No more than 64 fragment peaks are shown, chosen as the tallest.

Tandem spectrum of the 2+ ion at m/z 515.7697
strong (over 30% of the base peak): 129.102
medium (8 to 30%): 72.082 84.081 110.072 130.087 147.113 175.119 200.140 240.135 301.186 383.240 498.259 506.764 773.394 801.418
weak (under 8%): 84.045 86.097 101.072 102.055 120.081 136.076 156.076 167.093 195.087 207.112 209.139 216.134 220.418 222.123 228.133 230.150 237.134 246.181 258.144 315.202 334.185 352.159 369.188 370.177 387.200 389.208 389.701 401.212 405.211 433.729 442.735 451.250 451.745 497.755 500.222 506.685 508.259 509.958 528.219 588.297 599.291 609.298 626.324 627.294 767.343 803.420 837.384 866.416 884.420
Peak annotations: 147.11 (y1+ +K), 246.18 (y2+ +V), 383.24 (y3+ +H), 626.32 (y5+ +QD), 773.39 (y6+ +F), 387.20 (y6++), 451.25 (y7++ +K), 258.14 (b2+ +EK), 405.21 (b3+ +F), 884.42 (b7+), 129.10 (y1-H2O+), 130.09 (y1-NH3+), 609.30 (y5-NH3+), 442.74 (y7-NH3++), 240.14 (b2-H2O+), 767.34 (b6-H2O+), 866.42 (b7-H2O+), 102.06 (a1+), 230.15 (a2+), 506.76 (precursor-H2O++), 209.14 (HV-CO internal), 237.13 (HV internal), 352.16 (DHV internal), 528.22 (FQDH internal), 72.08 (immonium V), 84.05 (immonium E-H2O), 84.08 (immonium K-NH3), 101.07 (immonium Q), 110.07 (immonium H), 120.08 (immonium F)
Best hit: EKFQDHVK (0.99)
Mods: none
Theoretical neutral mass: 1029.5243 Da
Mass error: +0.5 ppm
Intensity explained: 70%
Measured neutral mass: 1029.525 Da
Stretches of unproven order: Q4-D5

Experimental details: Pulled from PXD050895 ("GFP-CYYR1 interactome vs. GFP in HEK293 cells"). The sample was taken from Homo sapiens. Enzyme: trypsin. Run on Q Exactive HF-X, fragmented with HCD.